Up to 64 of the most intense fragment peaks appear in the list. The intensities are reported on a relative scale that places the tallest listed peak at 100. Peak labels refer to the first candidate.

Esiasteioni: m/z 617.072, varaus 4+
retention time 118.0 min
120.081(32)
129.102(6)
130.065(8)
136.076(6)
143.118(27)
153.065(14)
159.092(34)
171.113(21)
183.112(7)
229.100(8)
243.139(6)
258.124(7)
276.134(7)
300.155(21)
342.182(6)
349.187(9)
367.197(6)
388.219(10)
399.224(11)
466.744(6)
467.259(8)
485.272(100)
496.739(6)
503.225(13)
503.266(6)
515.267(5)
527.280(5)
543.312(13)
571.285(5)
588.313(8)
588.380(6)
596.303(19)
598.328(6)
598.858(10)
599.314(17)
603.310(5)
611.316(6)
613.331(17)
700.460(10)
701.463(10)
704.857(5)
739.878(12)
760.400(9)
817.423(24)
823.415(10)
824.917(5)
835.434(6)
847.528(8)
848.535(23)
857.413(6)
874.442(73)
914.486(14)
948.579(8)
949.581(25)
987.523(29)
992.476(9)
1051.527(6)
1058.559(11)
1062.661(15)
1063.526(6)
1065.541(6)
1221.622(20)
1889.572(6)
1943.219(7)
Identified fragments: immonium F 120.081 | y1-H2O 129.102 | a2 143.118 | immonium W 159.092 | b2 171.113 | int PM 229.100 | y5 2+ 243.139 | int WA 258.124 | int FQ 276.134 | b3 300.155 | int PMI 342.182 | y4 388.219 | b4 399.224 | y5-H2O 467.259 | y5 485.272 | b5 527.280 | y6-NH3 596.303 | y22 4+ 599.314 | b11 2+ 611.316 | y6 613.331 | b13 2+ 739.878 | y7 760.400 | y8 817.423 | y9-NH3 857.413 | y9 874.442 | y10 987.523 | y11 1058.559 | b11 1221.622
Proposed peptides:
1) AVEVQNKPMIE[-18.0106]WALGGFQPSGPK (80%)

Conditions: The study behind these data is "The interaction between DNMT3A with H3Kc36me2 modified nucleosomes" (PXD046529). The sample was prepared from Homo sapiens. Recorded for this sample: material: recombinant DNMT3A1 (1-427) in complex with H3Kc36me2 nucleosomes; treatment: EDC/sulfo-NHS cross-linking; extract: gel bands above DNMT3A1 1-427, tryptic digest. The digest was prepared with trypsin. MS used: Orbitrap Fusion Lumos.